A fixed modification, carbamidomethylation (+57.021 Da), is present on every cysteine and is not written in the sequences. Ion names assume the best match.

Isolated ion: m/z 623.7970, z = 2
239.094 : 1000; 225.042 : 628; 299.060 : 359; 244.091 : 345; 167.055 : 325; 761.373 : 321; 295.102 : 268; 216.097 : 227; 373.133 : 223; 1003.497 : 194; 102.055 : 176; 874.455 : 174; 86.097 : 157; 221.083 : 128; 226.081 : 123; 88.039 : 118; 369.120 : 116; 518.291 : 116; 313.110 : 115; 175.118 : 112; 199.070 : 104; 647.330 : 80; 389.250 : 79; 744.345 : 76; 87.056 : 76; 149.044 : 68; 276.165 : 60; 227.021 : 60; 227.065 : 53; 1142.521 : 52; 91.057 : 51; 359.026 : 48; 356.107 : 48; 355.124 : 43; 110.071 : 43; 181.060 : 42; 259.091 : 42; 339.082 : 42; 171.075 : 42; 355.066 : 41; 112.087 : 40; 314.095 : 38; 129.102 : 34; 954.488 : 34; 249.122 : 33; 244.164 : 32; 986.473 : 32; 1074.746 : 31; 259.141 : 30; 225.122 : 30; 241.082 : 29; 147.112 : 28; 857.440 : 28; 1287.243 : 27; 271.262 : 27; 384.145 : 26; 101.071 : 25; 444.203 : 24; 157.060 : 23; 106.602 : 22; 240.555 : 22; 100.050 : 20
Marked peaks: {"y1 +R": 175.118, "y2 +T": 276.165, "y3 +L": 389.250, "y4 +E": 518.291, "y5 +E": 647.330, "y6 +N": 761.373, "y7 +I": 874.455, "y8 +E": 1003.497, "b2 +NE": 244.091, "b3 +E": 373.133, "y2-NH3": 259.141, "y6-NH3": 744.345, "y7-NH3": 857.440, "y8-NH3": 986.473, "b2-H2O": 226.081, "b2-NH3": 227.065, "b3-H2O": 355.124, "b3-NH3": 356.107, "a1": 87.056, "a2": 216.097, "imm. L/I": 86.097, "imm. E": 102.055, "imm. R-NH3": 112.087}
Best hit: NEEINEELTR
Assignment confidence: 0.99
Next best: none
Modified residues: none | Matched intensity: 40% | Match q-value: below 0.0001 | Taxon: Nitrospira moscoviensis

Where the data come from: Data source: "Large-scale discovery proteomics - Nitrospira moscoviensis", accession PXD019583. The material is from Nitrospira moscoviensis. Recorded for this sample: run type: fraction series; strain: M-1; genome: NZ_CP011801.1; material: cells; medium: NOB mineral salts medium with nitrite; setting: membrane bioreactor, steady state; extract: soluble protein fraction, high pH reversed-phase fractionated; fraction: high pH fraction 8. Proteins were cut into peptides with trypsin. These spectra were measured on Q Exactive.